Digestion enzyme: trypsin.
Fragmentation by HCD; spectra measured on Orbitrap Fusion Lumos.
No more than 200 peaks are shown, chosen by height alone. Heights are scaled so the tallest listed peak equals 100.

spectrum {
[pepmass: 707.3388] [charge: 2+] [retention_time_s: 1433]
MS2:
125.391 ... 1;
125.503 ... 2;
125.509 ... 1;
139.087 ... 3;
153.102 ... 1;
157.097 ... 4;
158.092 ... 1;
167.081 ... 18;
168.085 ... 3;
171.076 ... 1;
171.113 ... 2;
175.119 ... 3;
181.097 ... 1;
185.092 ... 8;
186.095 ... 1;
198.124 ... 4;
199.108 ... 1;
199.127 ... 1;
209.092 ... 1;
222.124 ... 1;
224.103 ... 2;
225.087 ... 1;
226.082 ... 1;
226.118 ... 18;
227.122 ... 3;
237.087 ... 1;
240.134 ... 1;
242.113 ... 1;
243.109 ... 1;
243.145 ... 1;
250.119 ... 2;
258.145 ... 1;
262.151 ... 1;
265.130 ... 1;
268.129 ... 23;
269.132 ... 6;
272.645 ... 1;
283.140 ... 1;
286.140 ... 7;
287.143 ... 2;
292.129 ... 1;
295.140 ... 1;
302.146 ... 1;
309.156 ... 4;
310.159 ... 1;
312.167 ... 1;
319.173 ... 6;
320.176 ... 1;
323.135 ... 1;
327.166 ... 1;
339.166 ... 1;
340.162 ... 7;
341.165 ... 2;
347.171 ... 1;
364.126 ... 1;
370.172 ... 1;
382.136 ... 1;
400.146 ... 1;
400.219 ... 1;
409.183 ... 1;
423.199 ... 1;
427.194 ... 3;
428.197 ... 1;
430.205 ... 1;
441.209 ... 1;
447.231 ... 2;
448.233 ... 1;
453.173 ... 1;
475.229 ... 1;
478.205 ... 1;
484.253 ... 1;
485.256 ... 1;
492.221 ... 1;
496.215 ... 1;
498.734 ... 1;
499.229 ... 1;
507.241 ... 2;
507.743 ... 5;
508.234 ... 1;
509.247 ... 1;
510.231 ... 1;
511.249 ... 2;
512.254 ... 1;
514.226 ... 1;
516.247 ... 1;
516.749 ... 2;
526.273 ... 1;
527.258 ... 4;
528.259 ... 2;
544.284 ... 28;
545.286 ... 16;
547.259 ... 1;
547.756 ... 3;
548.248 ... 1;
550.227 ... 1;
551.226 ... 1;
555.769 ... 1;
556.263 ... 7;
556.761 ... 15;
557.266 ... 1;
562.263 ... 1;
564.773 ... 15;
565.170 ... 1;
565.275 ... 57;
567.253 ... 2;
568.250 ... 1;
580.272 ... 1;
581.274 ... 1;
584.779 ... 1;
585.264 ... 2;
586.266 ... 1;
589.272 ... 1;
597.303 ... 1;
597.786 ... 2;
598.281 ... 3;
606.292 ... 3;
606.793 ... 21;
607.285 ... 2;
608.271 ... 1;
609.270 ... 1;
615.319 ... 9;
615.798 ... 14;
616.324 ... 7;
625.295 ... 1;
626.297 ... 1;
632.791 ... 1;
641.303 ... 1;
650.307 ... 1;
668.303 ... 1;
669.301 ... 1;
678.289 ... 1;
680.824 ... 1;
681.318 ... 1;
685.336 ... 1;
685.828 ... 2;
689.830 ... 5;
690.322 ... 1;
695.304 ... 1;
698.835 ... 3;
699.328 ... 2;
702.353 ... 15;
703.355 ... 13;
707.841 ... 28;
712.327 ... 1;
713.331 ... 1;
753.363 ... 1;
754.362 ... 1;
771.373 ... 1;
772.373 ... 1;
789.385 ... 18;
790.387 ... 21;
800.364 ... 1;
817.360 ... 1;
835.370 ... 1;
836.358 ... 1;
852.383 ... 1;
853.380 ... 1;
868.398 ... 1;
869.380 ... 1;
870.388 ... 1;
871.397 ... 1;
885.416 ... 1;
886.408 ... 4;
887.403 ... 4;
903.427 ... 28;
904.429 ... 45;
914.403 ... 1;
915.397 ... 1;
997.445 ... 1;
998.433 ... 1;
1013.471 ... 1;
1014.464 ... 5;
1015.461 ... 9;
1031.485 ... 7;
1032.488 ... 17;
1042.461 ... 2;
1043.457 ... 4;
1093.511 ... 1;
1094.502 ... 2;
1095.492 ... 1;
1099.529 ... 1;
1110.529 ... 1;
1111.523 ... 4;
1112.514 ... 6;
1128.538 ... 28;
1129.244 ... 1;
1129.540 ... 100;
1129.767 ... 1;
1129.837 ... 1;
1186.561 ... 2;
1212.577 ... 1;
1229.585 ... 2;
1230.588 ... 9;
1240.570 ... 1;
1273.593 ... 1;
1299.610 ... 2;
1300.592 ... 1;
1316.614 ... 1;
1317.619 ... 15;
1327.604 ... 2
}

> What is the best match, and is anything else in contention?
1. PSTPQNSSAPQGSR: 99%

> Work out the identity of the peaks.
- y5, 544.284
- y9, 903.427
- y11, 1128.538
- b3-H2O, 268.129
- y8, 789.385
- int(PQ), 226.118
- b2-H2O, 167.081
- y5 iso1, 545.286
- y11^2+, 564.773
- y7, 702.353
- y7 iso1, 703.355
- y6, 615.319
- b2, 185.092
- y10, 1031.485
- y11-NH3^2+, 556.263
- b3, 286.140
- int(PQN), 340.162
- y3, 319.173
- b3-H2O iso1, 269.132
- y10-NH3, 1014.464
- y5-NH3, 527.258
- int(PQ-CO), 198.124
- y9-NH3 iso1, 887.403
- a2, 157.097
- int(TPQ-H2O), 309.156
- y9-NH3, 886.408
- int(PQ) iso1, 227.122
- y1, 175.119
- y12-H2O^2+, 606.292
- b2-H2O iso1, 168.085
- int(PQNS), 427.194
- b6-H2O, 607.285
- y5-NH3 iso1, 528.259
- y10-H2O^2+, 507.241
- b5, 511.249
- int(PQN) iso1, 341.165
- y12, 1229.585
- y4, 447.231
- b3 iso1, 287.143
- int(TP-CO), 171.113
- int(PQNSSA), 585.264
- int(TP-H2O), 181.097
- y9-H2O, 885.416
- int(TP), 199.108
- y2, 262.151
- int(TPQ-H2O) iso1, 310.159
- y13, 1316.614
- y3 iso1, 320.176
- int(PQNS) iso1, 428.197
- int(QN), 243.109
- b2 iso1, 186.095
- int(PQNSSA) iso1, 586.266
- y8-H2O, 771.373
- b5 iso1, 512.254
- y11-H2O^2+, 555.769
- b9, 870.388
- int(TPQ), 327.166
- int(PQNSS), 514.226
- int(TPQN), 441.209
- y3-NH3, 302.146
- y10^2+, 516.247
- b6, 625.295
- y10-H2O, 1013.471
- int(PQGS), 370.172
- y1-NH3, 158.092
- b9 iso1, 871.397
- int(PQG), 283.140
- y11-H2O, 1110.529
- y4 iso1, 448.233
- y4-NH3, 430.205
- y5-H2O, 526.273
- b7-NH3, 695.304
- a3, 258.145
- b9-H2O, 852.383
- int(PQ-CO) iso1, 199.127
- a6, 597.303
- b6-NH3, 608.271
- b7, 712.327

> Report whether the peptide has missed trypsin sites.
No missed sites.

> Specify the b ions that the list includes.
b2, b3, b5, b6, b7 and b9.